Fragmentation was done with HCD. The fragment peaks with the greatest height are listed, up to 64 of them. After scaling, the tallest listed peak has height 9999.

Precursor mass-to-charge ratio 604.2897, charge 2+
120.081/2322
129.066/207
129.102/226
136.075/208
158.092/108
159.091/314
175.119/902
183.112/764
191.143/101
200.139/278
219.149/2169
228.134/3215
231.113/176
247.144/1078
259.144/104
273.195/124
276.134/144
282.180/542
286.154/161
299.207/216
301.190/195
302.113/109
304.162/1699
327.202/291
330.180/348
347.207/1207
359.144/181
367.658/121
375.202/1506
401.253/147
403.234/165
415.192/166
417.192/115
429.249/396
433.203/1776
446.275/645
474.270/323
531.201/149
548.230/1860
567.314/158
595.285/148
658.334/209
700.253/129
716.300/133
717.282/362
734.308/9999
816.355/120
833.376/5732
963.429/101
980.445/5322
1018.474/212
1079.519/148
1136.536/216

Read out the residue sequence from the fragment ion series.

The precursor appears at m/z 604.2897 with charge 2+; its neutral mass is 1206.565 Da.

Start at 19.018 (water plus a proton) and follow the y series from the C-terminus:
y1 175.119: +156.101 = R
y2 304.162: +129.043 = E
y3 433.203: +129.041 = E
y4 548.230: +115.027 = D
y5 734.308: +186.078 = W
y6 833.376: +99.068 = V
y7 980.445: +147.069 = F
y8 1079.519: +99.074 = V
y9 1136.536: +57.017 = G
From: last y ion; to: whole peptide (MH+); difference: 71.04 = A

b series, N-terminal end first, starting from the mass of a proton (1.007):
b? 129.066: +128.059 = a gap, perhaps Q, or A + G
b? 228.134: +99.068 = V
b? 375.202: +147.068 = F
b? 474.270: +99.068 = V

The matching peptide is AGVFVWDEER; 1206.567 Da is its calculated mass.

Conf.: 99%
What each peak is:
* 120.081 = imm F
* 129.066 = b2
* 158.092 = y1-17
* 159.091 = imm W
* 175.119 = y1
* 200.139 = a3
* 219.149 = int VF-28
* 228.134 = b3
* 247.144 = int VF
* 286.154 = y2-18
* 302.113 = int WD
* 304.162 = y2
* 347.207 = a4
* 359.144 = y5-17^2
* 367.658 = y5^2
* 375.202 = b4
* 403.234 = int GVFV
* 415.192 = y3-18
* 417.192 = y6^2
* 433.203 = y3
* 446.275 = a5
* 474.270 = b5
* 531.201 = y4-17
* 548.230 = y4
* 595.285 = precursor-18^2
* 716.300 = y5-18
* 717.282 = y5-17
* 734.308 = y5
* 816.355 = y6-17
* 833.376 = y6
* 980.445 = y7
* 1079.519 = y8
* 1136.536 = y9